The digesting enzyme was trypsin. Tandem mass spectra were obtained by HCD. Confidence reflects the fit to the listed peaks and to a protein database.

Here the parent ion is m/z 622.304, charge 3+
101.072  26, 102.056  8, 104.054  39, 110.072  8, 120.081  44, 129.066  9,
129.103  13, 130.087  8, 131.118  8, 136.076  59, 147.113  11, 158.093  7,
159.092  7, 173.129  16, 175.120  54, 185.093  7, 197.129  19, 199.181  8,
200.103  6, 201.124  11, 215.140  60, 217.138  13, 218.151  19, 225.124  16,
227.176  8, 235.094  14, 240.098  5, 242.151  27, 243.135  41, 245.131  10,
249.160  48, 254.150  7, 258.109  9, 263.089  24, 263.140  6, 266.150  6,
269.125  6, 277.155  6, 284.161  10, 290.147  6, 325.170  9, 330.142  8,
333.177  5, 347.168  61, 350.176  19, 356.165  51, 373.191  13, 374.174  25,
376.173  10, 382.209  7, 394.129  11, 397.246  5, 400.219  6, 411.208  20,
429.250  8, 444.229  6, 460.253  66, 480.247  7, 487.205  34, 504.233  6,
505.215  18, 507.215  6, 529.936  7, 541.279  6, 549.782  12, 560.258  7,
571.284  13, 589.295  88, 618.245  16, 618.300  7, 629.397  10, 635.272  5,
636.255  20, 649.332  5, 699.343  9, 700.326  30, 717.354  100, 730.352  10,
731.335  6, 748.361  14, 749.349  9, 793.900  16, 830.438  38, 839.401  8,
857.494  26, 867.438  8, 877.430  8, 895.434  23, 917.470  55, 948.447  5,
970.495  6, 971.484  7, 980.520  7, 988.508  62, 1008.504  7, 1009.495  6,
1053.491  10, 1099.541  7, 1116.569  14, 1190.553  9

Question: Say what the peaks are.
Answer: 175.120 [y1] | 290.147 [y2] | 347.168 [y3] | 460.253 [y4] | 589.295 [y5] | 717.354 [y6] | 830.438 [y7] | 917.470 [y8] | 988.508 [y9] | 1116.569 [y10] | 243.135 [b2] | 374.174 [b3] | 505.215 [b4] | 636.255 [b5] | 158.093 [y1-17] | 330.142 [y3-17] | 571.284 [y5-18] | 699.343 [y6-18] | 700.326 [y6-17] | 350.176 [y6-18^2] | 970.495 [y9-18] | 971.484 [y9-17] | 1099.541 [y10-17] | 549.782 [y10-18^2] | 225.124 [b2-18] | 356.165 [b3-18] | 487.205 [b4-18] | 618.245 [b5-18] | 731.335 [b6-18] | 102.056 [a1] | 215.140 [a2] | 173.129 [SL-28 internal] | 200.103 [QA internal] | 201.124 [SL internal] | 217.138 [LM-28 internal] | 235.094 [MM-28 internal] | 240.098 [QE-18 internal] | 242.151 [LQ internal] | 245.131 [LM internal] | 258.109 [QE internal] | 263.089 [MM internal] | 373.191 [MLQ internal] | 376.173 [LMM internal] | 394.129 [MMM internal] | 400.219 [LQAS internal] | 444.229 [MLQA internal] | 504.233 [MMLQ internal] | 507.215 [LMMM internal] | 101.072 [Imm-Q] | 104.054 [Imm-M]

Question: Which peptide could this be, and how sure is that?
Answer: ELMMMLQASLQEIGDR (99%)

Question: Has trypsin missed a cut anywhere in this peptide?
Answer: Missed cleavages: none.

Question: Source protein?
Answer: Centromere/kinetochore protein zw10 homolog (ZW10, O43264), residues 725 to 740.

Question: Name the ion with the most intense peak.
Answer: Assignment for m/z 717.354: y6, i.e. the last 6 residues (QEIGDR), charge 1+.

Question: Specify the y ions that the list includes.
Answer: y1, y2, y3, y4, y5, y6, y7, y8, y9 and y10.